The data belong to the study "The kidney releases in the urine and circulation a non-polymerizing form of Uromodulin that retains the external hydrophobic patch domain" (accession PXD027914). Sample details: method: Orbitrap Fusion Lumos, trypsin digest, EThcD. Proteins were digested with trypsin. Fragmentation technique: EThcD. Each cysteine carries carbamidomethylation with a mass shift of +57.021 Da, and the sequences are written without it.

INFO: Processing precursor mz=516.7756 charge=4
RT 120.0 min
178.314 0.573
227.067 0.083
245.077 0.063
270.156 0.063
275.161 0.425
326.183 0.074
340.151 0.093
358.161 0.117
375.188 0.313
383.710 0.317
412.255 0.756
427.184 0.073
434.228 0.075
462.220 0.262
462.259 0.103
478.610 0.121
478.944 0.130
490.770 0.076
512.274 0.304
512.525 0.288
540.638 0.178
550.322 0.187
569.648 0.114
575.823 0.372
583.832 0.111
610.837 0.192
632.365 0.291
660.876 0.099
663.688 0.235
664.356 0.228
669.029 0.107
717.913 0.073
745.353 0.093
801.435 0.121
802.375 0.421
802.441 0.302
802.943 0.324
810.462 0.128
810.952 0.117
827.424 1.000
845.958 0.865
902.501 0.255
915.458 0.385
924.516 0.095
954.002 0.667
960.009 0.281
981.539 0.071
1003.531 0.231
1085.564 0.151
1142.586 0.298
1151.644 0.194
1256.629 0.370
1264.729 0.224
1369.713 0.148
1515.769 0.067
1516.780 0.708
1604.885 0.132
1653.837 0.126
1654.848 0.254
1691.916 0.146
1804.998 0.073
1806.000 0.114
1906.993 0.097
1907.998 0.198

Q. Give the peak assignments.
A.
583.832  y10++
478.610  y13+++ +PGL
540.638  y14+++ +W
569.648  y15+++ +S
412.255  z3 +RPR
275.161  z4++ +H
462.259  z7++ +NLF
490.770  z8++ +G
575.823  z10++ +AV
632.365  z11++ +L
660.876  z12++ +G
802.441  z14++ +WP
845.958  z15++ +S
902.501  z16++ +L
960.009  z17++ +D
245.077  b2 +ED
358.161  b3 +L
375.188  c3 +EDL
462.220  c4 +S
745.353  c6 +WP
802.375  c7 +G
915.458  c8 +L
1085.564  c10 +AV
1142.586  c11 +G
1256.629  c12 +N
1369.713  c13 +L
1516.780  c14 +F
1653.837  c15 +H
827.424  c15++
1906.993  c17 +RP
954.002  c17++
550.322  z4+H
924.516  z7+H
981.539  z8+H
1151.644  z10+H
1264.729  z11+H
1604.885  z14+H
1691.916  z15+H
1804.998  z16+H
227.067  b2-H2O
340.151  b3-H2O
427.184  b4-H2O
1515.769  c14-H
512.274  prec-H2O++++
478.944  y13+++ M+1
512.525  prec-H2O++++ M+1
802.943  z14++ M+1
1806.000  z16+H M+1
1907.998  c17 M+1

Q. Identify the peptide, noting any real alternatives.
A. EDLSWPGLAVGNLFHRPR (confidence 0.99)

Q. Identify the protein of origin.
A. Renin receptor (ATP6AP2, O75787), residues 56 to 73.